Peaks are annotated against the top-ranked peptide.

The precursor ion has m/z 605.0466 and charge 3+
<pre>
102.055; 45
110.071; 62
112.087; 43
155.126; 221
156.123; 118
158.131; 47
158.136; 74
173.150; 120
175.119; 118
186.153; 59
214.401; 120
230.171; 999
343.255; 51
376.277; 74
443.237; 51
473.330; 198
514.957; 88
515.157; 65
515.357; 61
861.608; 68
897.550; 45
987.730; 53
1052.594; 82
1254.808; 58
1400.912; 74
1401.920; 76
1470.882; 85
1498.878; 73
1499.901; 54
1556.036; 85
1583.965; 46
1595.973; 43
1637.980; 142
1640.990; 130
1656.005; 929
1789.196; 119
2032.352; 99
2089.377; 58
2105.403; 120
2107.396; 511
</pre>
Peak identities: 175.12 y1 +R | 443.24 y4 +PNG | 897.55 y6 +PK(tmt) | 1254.81 y7 +K(tmt) | 1470.88 y9 +SE | 343.26 b1 +(tmt)-L | 102.06 imm. E | 112.09 imm. R-NH3 | 230.17 intact tag
Suggested sequence: (tmt)-LSEK(tmt)PK(tmt)PNGR
Confidence in the match: 90%
Other contenders: -
Elemental formula: C72[13C]12H144N19[15N]3O21
Precursor mass error: -0.6 ppm
Matched intensity: 27%
Backbone bonds with an ion: 5 of 9
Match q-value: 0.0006
Organism: Homo sapiens
Precursor neutral mass: 1812.118 Da

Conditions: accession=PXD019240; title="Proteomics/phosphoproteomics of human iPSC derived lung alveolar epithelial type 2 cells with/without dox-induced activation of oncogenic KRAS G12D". Taxon: Homo sapiens. Digestion was done with trypsin. Data were collected on Q Exactive HF-X. Fragments with a clear isotope pattern were recalculated as singly charged ions.